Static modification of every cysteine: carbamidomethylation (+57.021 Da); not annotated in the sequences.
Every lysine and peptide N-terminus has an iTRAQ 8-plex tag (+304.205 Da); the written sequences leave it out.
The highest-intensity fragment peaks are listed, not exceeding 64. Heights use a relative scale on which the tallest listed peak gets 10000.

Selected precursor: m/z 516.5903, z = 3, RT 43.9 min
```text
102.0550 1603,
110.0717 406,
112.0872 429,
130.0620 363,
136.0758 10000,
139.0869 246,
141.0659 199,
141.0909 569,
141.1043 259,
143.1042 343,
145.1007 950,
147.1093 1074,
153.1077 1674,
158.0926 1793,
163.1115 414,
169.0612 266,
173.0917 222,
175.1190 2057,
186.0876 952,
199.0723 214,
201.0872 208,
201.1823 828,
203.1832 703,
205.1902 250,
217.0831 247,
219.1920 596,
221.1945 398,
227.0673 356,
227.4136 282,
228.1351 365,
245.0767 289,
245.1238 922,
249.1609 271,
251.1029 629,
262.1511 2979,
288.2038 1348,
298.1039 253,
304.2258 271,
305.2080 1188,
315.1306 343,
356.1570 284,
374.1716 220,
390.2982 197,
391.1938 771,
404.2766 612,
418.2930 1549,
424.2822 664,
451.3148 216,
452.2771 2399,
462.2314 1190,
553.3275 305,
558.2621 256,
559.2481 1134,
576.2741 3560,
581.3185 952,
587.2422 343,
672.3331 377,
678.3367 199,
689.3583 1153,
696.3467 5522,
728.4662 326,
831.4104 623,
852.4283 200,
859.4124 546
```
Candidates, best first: {"FEDYLNAESR": 0.99}
Mods: only the fixed ones | Molecular formula: C61[13C]7H102N17[15N]O23 | Theoretical neutral mass: 1546.7570 Da | Bonds covered: 9 of 9 | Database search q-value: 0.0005 | Stretches of unproven order: none
Fragment matches: 175.1190 -> y1, 262.1511 -> y2, 391.1938 -> y3, 462.2314 -> y4, 576.2741 -> y5, 689.3583 -> y6, 852.4283 -> y7, 452.2771 -> b1, 581.3185 -> b2, 696.3467 -> b3, 859.4124 -> b4, 158.0926 -> y1-NH3, 245.1238 -> y2-NH3, 374.1716 -> y3-NH3, 558.2621 -> y5-H2O, 559.2481 -> y5-NH3, 672.3331 -> y6-NH3, 678.3367 -> b3-H2O, 424.2822 -> a1, 553.3275 -> a2, 173.0917 -> internal AE-CO, 186.0876 -> internal NA, 199.0723 -> internal ES-H2O, 201.0872 -> internal AE, 217.0831 -> internal ES, 227.0673 -> internal ED-H2O, 228.1351 -> internal LN, 245.0767 -> internal ED, 315.1306 -> internal NAE, 102.0550 -> imm E, 112.0872 -> imm R-NH3, 136.0758 -> imm Y

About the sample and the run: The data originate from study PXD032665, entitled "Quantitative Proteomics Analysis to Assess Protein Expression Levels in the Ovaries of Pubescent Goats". Origin (species): Capra hircus. Sample conditions: strain: Anhui white goat; material: ovary; itraq mix: prepubertal and pubertal ovaries. Proteolysis: trypsin. Measurements were performed with Q Exactive HF as the instrument.